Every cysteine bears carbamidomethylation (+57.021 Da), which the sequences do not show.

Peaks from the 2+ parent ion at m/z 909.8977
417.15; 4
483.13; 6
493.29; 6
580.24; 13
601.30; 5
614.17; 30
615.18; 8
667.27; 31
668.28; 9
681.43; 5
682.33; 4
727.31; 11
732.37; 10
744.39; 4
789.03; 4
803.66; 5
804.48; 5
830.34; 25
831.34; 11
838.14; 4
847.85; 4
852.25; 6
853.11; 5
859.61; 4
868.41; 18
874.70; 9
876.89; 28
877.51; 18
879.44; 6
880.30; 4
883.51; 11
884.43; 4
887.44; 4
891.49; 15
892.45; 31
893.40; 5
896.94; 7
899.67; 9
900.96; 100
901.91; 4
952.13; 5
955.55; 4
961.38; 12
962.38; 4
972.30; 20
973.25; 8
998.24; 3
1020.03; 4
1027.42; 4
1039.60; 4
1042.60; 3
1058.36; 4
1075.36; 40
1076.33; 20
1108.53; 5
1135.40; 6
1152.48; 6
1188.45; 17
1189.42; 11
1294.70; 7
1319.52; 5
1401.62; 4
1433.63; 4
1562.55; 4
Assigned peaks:
483.13  b5-NH3+
493.29  y4+
580.24  y5+
614.17  b6-NH3+
615.18  b6-NH3+ M+1
667.27  y6+
668.28  y6+ M+1
727.31  b7-NH3+
744.39  b7+
830.34  y7+
831.34  y7+ M+1
900.96  prec-H2O++
961.38  y8+
962.38  y8+ M+1
972.30  b9-NH3+
973.25  b9-NH3+ M+1
1058.36  y9-NH3+
1075.36  y9+
1076.33  y9+ M+1
1135.40  b10-NH3+
1152.48  b10+
1188.45  y10+
1189.42  y10+ M+1
1319.52  y11+
1433.63  y12+
1562.55  y13+
Best candidate: QGAENMINMYSSGNFR
Probability correct: 99%
Mods: none
Molecular formula: C75H115N23O26S2
Monoisotopic mass: 1817.7825 Da
Order not fixed by the main ion series: Q1-A3, G13-R16

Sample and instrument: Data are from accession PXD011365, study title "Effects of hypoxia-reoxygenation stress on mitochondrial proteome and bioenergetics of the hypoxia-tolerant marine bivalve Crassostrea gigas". The sample originates from Magallana gigas. Recorded for this sample: material: gill mitochondria; extract: phosphoprotein-enriched mitochondrial proteins. Digestion protease: trypsin. MS2 resolution: low (0.5 m/z tolerance).